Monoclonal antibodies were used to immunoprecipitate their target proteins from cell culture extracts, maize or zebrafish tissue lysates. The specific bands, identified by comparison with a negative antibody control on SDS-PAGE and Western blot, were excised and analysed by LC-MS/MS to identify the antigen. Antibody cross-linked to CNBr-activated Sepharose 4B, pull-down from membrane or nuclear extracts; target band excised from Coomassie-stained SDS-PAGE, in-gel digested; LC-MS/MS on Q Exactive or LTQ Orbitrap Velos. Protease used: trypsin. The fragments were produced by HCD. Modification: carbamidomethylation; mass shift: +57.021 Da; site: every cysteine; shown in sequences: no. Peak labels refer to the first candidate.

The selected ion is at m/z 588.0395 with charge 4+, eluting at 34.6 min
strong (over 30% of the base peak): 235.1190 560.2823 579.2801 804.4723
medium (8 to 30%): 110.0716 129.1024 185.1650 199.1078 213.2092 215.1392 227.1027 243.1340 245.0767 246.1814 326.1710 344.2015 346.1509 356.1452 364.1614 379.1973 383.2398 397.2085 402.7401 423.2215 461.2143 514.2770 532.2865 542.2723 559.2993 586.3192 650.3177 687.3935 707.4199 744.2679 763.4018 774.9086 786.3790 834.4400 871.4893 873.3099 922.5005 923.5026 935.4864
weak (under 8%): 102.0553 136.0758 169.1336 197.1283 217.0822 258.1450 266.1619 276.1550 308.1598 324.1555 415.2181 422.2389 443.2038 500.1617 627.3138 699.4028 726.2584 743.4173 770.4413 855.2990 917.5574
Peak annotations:
| m/z | ion |
|---|---|
| 246.1814 | y2 |
| 383.2398 | y3 |
| 707.4199 | y6 |
| 804.4723 | y7 |
| 402.7401 | y7^2+ |
| 917.5574 | y8 |
| 235.1190 | b2 |
| 364.1614 | b3 |
| 461.2143 | b4 |
| 560.2823 | b5 |
| 786.3790 | b7 |
| 346.1509 | b3-H2O |
| 443.2038 | b4-H2O |
| 542.2723 | b5-H2O |
| 532.2865 | a5 |
| 169.1336 | int. PV-CO |
| 197.1283 | int. PV |
| 199.1078 | int. PE-CO |
| 215.1392 | int. EL-CO |
| 217.0822 | int. SE |
| 227.1027 | int. PE |
| 243.1340 | int. EL |
| 245.0767 | int. ED |
| 266.1619 | int. HK |
| 308.1598 | int. EPV-H2O |
| 324.1555 | int. PEP |
| 326.1710 | int. EPV |
| 356.1452 | int. PEE |
| 422.2389 | int. PPQV |
| 423.2215 | int. PEPV |
| 559.2993 | int. PPQVH |
| 687.3935 | int. PPQVHK |
| 102.0553 | immonium E |
| 110.0716 | immonium H |
Likeliest peptide: HPEPVPEEGSEDELPPQVHKV
Confidence: 0.99
Mass error: +0.2 ppm
Intensity explained: 64%
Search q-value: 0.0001
From protein: Autophagy-related protein 9A (ATG9A, Q7Z3C6)
Position in protein: 819-839
Organism: Homo sapiens
Precursor neutral mass: 2348.129 Da
Order not fixed by the main ion series: H1-P2, P6-E7, E8-E13, P16-V18, K20-V21